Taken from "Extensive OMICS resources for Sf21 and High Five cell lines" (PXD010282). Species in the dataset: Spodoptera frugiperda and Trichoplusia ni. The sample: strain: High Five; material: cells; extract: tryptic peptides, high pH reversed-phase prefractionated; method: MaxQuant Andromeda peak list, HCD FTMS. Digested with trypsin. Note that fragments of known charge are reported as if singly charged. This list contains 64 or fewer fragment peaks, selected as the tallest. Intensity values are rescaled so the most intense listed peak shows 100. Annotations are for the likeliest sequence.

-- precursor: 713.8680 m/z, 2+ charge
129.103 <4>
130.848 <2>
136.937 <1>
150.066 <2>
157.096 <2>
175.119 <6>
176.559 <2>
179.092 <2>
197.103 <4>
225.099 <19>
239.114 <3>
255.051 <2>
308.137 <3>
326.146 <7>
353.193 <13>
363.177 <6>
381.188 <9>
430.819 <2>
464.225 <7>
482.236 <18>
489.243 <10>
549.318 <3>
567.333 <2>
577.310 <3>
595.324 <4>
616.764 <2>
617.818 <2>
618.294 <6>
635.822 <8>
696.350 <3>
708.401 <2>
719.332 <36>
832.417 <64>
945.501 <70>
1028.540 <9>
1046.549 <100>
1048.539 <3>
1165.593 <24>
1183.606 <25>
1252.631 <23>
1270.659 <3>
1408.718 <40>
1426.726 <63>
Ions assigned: 175.119 (y1 +R) | 489.243 (y4 +ENA) | 719.332 (y6 +TE) | 832.417 (y7 +L) | 945.501 (y8 +I) | 1046.549 (y9 +T) | 1183.606 (y10 +H) | 635.822 (y11 2+ +S) | 157.096 (b2 +GV) | 381.188 (b4 +SH) | 482.236 (b5 +T) | 595.324 (b6 +I) | 708.401 (b7 +L) | 1252.631 (b12) | 1028.540 (y9-H2O) | 1165.593 (y10-H2O) | 363.177 (b4-H2O) | 464.225 (b5-H2O) | 577.310 (b6-H2O) | 129.103 (a2) | 353.193 (a4) | 1426.726 (parent) | 197.103 (internal SH-CO) | 225.099 (internal SH) | 239.114 (internal HT) | 308.137 (internal SHT-H2O) | 326.146 (internal SHT)
Peptide candidates:
  GVSHTILTEENAR, probability 99%
Modifications: none; Theoretical neutral mass: 1425.7212 Da; Bonds covered: 8 of 12; From protein: RNA helicase (LOC113496474, A0A7E5VT89); Neutral mass: 1425.721 Da